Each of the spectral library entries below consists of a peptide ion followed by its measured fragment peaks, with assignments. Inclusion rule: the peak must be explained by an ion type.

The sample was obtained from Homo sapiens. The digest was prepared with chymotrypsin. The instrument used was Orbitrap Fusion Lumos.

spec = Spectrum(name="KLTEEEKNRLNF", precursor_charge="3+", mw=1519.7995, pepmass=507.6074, ions={102.055: (15, "imm. E"), 120.081: (55, "imm. F"), 166.087: (34, "y1"), 225.161: (12, "b2-NH3"), 242.185: (11, "b2"), 263.104: (7, "y2-NH3"), 280.130: (8, "y2"), 360.140: (12, "int(TEE)"), 396.228: (10, "y6++"), 451.751: (17, "y7-H2O++"), 460.754: (16, "y7++"), 516.268: (14, "y8-H2O++"), 525.271: (8, "y8++"), 549.318: (13, "y4"), 581.284: (10, "y9-NH3++"), 589.791: (24, "y9++"), 640.317: (100, "y10++"), 663.356: (55, "y5"), 669.858: (10, "b11-NH3++"), 670.356: (12, "b11-NH3++ M+1"), 678.370: (11, "b11++"), 687.860: (16, "y11-H2O++"), 688.352: (18, "y11-NH3++"), 696.859: (78, "y11++"), 697.359: (78, "y11++ M+1"), 791.453: (20, "y6"), 920.493: (13, "y7"), 1049.536: (23, "y8"), 1178.577: (10, "y9")})
Est. probability: 99%